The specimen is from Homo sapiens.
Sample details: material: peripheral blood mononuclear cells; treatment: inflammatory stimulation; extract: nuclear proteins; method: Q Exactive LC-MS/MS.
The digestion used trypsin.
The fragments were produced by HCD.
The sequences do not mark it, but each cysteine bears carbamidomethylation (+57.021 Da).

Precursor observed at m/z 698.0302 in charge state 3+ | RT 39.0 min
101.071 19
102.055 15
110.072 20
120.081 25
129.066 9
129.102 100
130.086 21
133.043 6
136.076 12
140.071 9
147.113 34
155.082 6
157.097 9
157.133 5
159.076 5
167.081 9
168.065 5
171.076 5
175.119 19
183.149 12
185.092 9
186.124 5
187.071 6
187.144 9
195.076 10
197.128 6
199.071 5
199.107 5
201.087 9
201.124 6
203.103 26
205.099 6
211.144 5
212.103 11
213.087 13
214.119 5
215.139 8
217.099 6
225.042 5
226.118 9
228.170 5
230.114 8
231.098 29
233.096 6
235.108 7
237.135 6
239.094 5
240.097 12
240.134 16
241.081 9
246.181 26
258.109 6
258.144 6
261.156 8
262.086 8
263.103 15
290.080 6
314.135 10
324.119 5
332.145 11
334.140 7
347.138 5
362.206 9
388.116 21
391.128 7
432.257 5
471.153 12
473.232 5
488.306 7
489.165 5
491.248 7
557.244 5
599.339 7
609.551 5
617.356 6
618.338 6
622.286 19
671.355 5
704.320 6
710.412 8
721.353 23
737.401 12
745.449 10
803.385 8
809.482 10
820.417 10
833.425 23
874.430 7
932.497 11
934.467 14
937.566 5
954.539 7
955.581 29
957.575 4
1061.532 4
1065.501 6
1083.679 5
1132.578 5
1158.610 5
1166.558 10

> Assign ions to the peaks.
* 101.07 = a1
* 102.06 = imm. E
* 129.10 = y1-H2O
* 130.09 = y1-NH3
* 133.04 = imm. C(cam)
* 147.11 = y1
* 228.17 = y2-H2O
* 230.11 = a2
* 240.10 = b2-H2O
* 241.08 = b2-NH3
* 246.18 = y2
* 258.11 = b2
* 388.12 = b3-NH3
* 391.13 = internal TCE
* 488.31 = y4
* 489.17 = b4-NH3
* 599.34 = y5-H2O
* 617.36 = y5
* 710.41 = internal PIKELE
* 737.40 = y12++
* 745.45 = y6
* 937.57 = y8-H2O
* 955.58 = y8
* 1083.68 = y9

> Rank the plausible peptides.
QEM(ox)TLTCEKPIKELEVK
Assignment confidence: 99%

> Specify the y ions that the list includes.
y1, y2, y4, y5, y6, y8, y9 and y12.

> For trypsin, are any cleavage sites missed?
1, on the C-terminal side of K12.